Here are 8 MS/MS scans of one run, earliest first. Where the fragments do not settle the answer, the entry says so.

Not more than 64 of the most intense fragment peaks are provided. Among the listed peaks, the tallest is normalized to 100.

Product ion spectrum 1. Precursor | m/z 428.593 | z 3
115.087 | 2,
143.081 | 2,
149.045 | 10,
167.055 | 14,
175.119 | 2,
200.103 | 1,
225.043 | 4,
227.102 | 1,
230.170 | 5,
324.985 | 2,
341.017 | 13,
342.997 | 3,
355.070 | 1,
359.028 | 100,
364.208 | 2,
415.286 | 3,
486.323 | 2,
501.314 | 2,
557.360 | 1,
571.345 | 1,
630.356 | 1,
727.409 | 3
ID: AAGK[TMT6plex]PEAGVVR 90%
Elemental formula: C53[13C]4H99N16[15N]O16
Explained intensity: 13%
Order not fixed by the main ion series: A7-V10
Fragment annotation:
175.12 y1+
501.31 y5+
630.36 y6+
727.41 y7+
364.21 y7++
571.35 y9++
143.08 b2+
200.10 b3+
557.36 b4+
115.09 a2+
230.17 tag ion

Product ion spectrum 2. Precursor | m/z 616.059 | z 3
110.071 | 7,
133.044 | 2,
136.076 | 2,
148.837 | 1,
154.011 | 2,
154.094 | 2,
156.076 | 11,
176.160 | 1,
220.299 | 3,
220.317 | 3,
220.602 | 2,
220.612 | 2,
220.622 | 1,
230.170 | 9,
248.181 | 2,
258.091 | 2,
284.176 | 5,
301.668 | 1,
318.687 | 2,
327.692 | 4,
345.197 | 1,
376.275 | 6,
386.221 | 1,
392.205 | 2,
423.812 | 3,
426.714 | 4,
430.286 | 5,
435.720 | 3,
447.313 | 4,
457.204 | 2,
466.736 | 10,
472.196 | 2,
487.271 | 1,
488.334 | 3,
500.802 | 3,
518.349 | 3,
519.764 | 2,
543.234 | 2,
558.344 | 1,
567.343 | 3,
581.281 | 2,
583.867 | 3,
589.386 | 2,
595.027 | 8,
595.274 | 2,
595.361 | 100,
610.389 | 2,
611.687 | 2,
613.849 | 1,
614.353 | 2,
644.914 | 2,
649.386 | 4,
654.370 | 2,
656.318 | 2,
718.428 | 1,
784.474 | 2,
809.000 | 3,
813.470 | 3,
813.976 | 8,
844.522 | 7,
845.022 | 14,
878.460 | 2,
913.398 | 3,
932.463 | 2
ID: K[TMT6plex]AELAEEIK[TMT6plex]K[TMT6plex] 45% or [TMT6plex]-KAELAEEIK[TMT6plex]K[TMT6plex] 5%
Fragment annotation, taking the likeliest candidate:
376.28 y1+
423.81 y3++
488.33 y4++
644.91 y7++
558.34 b3+
230.17 tag ion

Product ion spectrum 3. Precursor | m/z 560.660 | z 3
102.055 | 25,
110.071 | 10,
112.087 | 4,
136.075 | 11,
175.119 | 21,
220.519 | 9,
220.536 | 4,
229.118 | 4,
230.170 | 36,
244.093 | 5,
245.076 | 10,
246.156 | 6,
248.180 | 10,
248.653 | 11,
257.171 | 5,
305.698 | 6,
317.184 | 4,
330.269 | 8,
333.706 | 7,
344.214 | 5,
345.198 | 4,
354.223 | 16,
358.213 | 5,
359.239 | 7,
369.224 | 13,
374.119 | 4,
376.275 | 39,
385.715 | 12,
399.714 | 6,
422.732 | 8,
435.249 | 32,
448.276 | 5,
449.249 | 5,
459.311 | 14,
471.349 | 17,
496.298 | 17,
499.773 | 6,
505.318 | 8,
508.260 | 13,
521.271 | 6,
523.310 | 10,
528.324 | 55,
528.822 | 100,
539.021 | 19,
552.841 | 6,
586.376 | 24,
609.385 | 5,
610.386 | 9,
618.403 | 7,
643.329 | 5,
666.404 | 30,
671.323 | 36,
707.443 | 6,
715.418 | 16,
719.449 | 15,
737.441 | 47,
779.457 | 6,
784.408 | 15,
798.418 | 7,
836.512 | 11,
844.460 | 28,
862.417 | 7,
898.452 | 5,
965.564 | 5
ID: K[TMT6plex]LDEEVAGLHLAR 99%
Elemental formula: C71[13C]4H127N20[15N]O22
Explained intensity: 39%
Source protein: Adenosylhomocysteinase (ahcY, A0A6P1ZNC1)
Species: Oceanidesulfovibrio marinus
Order not fixed by the main ion series: K1-L2
Fragment annotation:
175.12 y1+
246.16 y2+
359.24 y3+
496.30 y4+
248.65 y4++
609.39 y5+
666.40 y6+
333.71 y6++
737.44 y7+
369.22 y7++
836.51 y8+
471.35 b2+
586.38 b3+
715.42 b4+
358.21 b4++
844.46 b5+
422.73 b5++
330.27 a1+
374.12 int DEE
102.06 immonium E
110.07 immonium H
112.09 immonium R-NH3
230.17 tag ion

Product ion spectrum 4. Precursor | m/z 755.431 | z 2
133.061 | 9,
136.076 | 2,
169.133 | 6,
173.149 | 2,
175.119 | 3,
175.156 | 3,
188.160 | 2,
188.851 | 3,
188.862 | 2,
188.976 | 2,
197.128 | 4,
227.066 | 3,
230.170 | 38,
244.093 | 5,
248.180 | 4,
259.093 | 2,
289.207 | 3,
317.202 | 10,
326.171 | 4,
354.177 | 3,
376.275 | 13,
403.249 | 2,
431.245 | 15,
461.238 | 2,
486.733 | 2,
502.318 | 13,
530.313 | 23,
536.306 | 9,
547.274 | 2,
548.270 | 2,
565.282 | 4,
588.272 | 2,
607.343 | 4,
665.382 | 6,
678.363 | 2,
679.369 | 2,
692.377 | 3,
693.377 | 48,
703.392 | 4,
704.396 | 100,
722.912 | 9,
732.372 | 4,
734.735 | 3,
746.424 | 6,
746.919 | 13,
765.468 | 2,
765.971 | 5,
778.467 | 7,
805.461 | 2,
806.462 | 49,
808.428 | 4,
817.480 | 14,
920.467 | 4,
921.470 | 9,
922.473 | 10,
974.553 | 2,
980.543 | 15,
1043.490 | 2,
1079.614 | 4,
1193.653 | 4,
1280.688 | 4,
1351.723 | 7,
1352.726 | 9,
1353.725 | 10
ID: [TMT6plex]-SNVYIPAC[Carbamidomethyl]K[TMT6plex] 99%
Elemental formula: C62[13C]8H114N14[15N]2O18S
Explained intensity: 70%
Cleavage: one end was not made by the enzyme
Order not fixed by the main ion series: none
Fragment annotation:
376.28 y1+
536.31 y2+
607.34 y3+
704.40 y4+
817.48 y5+
980.54 y6+
1079.61 y7+
1193.65 y8+
317.20 b1+
431.25 b2+
530.31 b3+
693.38 b4+
806.46 b5+
974.55 b7+
289.21 a1+
403.25 a2+
502.32 a3+
665.38 a4+
778.47 a5+
746.42 precursor-H2O++
746.92 precursor-NH3++
136.08 immonium Y
230.17 tag ion

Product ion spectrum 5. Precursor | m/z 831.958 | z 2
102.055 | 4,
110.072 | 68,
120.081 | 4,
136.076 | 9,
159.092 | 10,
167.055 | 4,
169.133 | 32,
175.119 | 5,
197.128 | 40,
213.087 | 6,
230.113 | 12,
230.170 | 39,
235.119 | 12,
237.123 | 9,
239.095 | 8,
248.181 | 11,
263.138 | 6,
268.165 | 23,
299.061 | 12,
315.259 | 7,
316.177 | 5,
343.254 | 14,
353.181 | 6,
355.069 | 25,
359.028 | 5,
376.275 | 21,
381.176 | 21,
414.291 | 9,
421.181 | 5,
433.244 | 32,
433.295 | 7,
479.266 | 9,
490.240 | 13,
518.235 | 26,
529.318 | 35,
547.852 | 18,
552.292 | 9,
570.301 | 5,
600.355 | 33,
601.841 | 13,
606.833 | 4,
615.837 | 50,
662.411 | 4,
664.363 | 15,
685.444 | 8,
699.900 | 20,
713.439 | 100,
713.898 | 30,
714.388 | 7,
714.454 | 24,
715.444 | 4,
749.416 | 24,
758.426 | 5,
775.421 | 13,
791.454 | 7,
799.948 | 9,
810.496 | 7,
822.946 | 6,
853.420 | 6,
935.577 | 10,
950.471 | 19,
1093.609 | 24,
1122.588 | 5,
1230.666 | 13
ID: [TMT6plex]-LADALPPGEHPVAF 99%
Elemental formula: C75[13C]4H120N17[15N]O21
Explained intensity: 69%
Cleavage: one end was not made by the enzyme
Order not fixed by the main ion series: P7-E9
Fragment annotation:
237.12 y2+
433.24 y4+
570.30 y5+
853.42 y8+
950.47 y9+
343.25 b1+
414.29 b2+
529.32 b3+
600.36 b4+
713.44 b5+
810.50 b6+
1093.61 b9+
1230.67 b10+
615.84 b10++
664.36 b11++
713.90 b12++
749.42 b13++
606.83 b10-H2O++
315.26 a1+
685.44 a5+
822.95 precursor-H2O++
169.13 int PV-CO
197.13 int PV
235.12 int HP
268.17 int PVA
381.18 int PPGE
421.18 int PGEH
518.24 int PPGEH
102.06 immonium E
110.07 immonium H
120.08 immonium F
230.17 tag ion

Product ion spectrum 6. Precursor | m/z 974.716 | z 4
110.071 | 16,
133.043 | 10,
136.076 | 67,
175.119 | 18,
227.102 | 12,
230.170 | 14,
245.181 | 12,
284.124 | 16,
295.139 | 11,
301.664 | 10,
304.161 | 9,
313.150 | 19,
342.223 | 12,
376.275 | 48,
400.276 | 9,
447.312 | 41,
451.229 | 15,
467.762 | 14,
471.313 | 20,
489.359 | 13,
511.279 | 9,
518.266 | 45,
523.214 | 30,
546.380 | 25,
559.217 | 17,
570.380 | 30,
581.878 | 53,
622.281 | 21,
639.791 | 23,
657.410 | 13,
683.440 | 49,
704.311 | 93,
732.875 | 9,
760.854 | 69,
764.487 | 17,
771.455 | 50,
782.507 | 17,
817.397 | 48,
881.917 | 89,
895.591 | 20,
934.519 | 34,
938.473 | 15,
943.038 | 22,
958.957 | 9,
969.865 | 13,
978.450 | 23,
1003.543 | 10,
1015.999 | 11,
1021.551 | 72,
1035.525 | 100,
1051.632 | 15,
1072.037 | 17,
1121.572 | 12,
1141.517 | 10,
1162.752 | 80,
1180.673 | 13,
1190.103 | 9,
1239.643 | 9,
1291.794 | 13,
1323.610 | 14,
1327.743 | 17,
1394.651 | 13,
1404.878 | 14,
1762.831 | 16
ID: [TMT6plex]-AVAVSNYSPSQM[Oxidation]DAFGAAC[Carbamidomethyl]SLQAC[Carbamidomethyl]QPPYNLFER selected as M+1 85%
Elemental formula: C166[13C]4H257N44[15N]O54S3
Explained intensity: 36%
Source protein: Aldo/keto reductase (DQK91_07495, A0A6P1ZMS0)
Species: Oceanidesulfovibrio marinus
Order not fixed by the main ion series: A1-V2, P9-Q22, C24-Q25, P27-L30
Fragment annotation:
175.12 y1+
304.16 y2+
451.23 y3+
938.47 y7+
1035.53 y8+
518.27 y8++
1323.61 y10+
1394.65 y11+
400.28 b2+
471.31 b3+
570.38 b4+
657.41 b5+
771.46 b6+
934.52 b7+
1021.55 b8+
1141.52 y20-H2O++
1003.54 b8-H2O+
295.14 int PSQ-H2O
313.15 int PSQ
133.04 immonium C(cam)
136.08 immonium Y
230.17 tag ion

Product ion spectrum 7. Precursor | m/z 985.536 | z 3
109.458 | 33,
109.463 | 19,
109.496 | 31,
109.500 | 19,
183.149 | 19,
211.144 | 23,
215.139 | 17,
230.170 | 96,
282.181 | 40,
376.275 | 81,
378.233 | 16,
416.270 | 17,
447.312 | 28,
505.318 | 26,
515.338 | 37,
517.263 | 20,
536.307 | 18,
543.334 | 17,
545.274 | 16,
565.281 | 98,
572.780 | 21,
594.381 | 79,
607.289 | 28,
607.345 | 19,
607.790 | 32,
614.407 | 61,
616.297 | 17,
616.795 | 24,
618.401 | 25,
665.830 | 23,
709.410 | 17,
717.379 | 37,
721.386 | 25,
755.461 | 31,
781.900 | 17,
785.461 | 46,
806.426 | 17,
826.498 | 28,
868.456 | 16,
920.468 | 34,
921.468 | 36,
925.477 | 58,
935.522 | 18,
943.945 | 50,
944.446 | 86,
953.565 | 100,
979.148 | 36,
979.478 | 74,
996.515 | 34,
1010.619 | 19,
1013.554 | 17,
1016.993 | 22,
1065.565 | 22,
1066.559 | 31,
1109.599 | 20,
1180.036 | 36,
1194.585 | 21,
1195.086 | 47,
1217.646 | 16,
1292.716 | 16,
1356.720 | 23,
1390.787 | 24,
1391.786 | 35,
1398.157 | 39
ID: [TMT6plex]-ADAMVTGGTESVITPLAIAGFNAC[Carbamidomethyl]K[TMT6plex] selected as M+2 90%
Elemental formula: C123[13C]8H216N30[15N]2O40S2
Explained intensity: 19%
Source protein: 3-oxoacyl-[acyl-carrier-protein] synthase 2 (fabF, A0ABX6NFX6)
Species: Oceanidesulfovibrio marinus
Order not fixed by the main ion series: A1-V5, T6-A17
Fragment annotation:
376.28 y1+
536.31 y2+
607.35 y3+
721.39 y4+
868.46 y5+
925.48 y6+
996.52 y7+
1109.60 y8+
717.38 b5+
230.17 tag ion

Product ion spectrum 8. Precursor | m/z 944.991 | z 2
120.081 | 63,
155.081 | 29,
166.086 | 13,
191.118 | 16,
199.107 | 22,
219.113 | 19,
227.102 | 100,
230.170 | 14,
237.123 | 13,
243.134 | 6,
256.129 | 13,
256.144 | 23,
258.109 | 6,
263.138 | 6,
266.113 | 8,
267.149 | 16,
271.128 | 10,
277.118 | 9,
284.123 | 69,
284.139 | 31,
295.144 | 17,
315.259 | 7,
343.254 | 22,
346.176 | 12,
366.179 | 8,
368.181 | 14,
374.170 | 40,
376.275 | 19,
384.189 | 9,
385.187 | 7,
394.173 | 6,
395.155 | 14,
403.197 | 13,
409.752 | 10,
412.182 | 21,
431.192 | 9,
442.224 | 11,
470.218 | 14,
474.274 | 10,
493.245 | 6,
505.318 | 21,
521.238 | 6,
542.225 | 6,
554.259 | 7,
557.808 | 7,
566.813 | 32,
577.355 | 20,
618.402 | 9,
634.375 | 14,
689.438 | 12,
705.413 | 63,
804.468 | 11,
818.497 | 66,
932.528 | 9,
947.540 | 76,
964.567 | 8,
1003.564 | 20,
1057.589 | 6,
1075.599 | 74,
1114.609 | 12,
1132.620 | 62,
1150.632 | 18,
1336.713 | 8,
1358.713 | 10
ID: [TMT6plex]-IYAGALEQGPEFFAF 99%
Elemental formula: C89[13C]4H130N17[15N]O24
Explained intensity: 54%
Source protein: Protein HflC (hflC, A0A6P1ZMA4)
Species: Oceanidesulfovibrio marinus
Cleavage: one end was not made by the enzyme
Order not fixed by the main ion series: Y2-A3, P10-E11
Fragment annotation:
166.09 y1+
237.12 y2+
384.19 y3+
343.25 b1+
577.36 b3+
634.38 b4+
705.41 b5+
818.50 b6+
947.54 b7+
1075.60 b8+
1132.62 b9+
1358.71 b11+
219.11 y2-H2O+
366.18 y3-H2O+
1057.59 b8-H2O+
1114.61 b9-H2O+
315.26 a1+
266.11 int GPE-H2O
284.12 int GPE
374.17 int PEF
412.18 int EQGP
431.19 int GPEF
521.24 int PEFF
120.08 immonium F
230.17 tag ion

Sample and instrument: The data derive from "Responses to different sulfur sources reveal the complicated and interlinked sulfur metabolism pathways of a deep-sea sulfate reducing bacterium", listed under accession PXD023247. Sample from Oceanidesulfovibrio marinus. Experimental condition: run type: fraction series; strain: CS1; material: cells. Protease: trypsin. MS/MS on Q Exactive Plus, fragmentation by HCD.